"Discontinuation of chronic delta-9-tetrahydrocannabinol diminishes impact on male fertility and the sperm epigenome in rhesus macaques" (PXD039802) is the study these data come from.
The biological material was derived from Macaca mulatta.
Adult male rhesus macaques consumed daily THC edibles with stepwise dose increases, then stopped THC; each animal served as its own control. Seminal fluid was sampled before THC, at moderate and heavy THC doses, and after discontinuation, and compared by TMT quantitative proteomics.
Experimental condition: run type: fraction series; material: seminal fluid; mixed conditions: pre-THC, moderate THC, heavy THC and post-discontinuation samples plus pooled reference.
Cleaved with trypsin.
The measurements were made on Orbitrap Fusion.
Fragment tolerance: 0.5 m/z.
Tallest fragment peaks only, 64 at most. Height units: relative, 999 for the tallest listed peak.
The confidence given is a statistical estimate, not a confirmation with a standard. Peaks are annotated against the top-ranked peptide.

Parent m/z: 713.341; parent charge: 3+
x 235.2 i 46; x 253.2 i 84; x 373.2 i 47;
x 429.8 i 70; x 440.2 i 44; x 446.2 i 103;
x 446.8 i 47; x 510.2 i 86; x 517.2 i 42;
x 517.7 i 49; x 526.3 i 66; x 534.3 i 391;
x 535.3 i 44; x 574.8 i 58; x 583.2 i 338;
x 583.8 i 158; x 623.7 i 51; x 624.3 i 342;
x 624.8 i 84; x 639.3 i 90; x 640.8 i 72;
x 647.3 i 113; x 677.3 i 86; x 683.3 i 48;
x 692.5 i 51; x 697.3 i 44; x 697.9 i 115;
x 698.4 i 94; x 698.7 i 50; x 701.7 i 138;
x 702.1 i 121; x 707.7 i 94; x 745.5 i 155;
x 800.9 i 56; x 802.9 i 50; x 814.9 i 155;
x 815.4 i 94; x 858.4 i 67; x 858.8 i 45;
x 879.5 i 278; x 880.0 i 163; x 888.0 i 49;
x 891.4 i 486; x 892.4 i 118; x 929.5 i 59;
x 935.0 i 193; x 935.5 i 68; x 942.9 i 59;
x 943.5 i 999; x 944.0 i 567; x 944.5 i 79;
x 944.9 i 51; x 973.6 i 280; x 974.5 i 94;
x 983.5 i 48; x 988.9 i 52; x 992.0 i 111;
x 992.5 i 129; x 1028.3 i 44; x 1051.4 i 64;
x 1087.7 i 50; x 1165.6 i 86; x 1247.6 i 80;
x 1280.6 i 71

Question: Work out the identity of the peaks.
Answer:
235.2	y2-H2O+
253.2	y2+
446.2	y7++
510.2	y4+
526.3	y8++
534.3	b2+
583.2	y9++
624.3	b8++
640.8	y10++
647.3	y5+
697.3	y11++
707.7	parent-H2O+++
745.5	b4+
802.9	y13++
814.9	b11++
879.5	b12++
891.4	y7+
892.4	y7+ iso1
943.5	b13++
973.6	b6+
974.5	b6+ iso1
992.0	b14++
1051.4	y8+
1087.7	b7+
1165.6	y9+
1247.6	b8+
1280.6	y10+

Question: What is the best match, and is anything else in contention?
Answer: (tmtpro)-TQPNLDNC(cam)PFHEQPH, probability 0.99

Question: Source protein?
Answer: Cystatin-C (CST3, O19092), residues 102 to 116 (shared; other genes: 1).

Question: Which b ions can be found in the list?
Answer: b2, b4, b6, b7, b8, b11, b12, b13 and b14.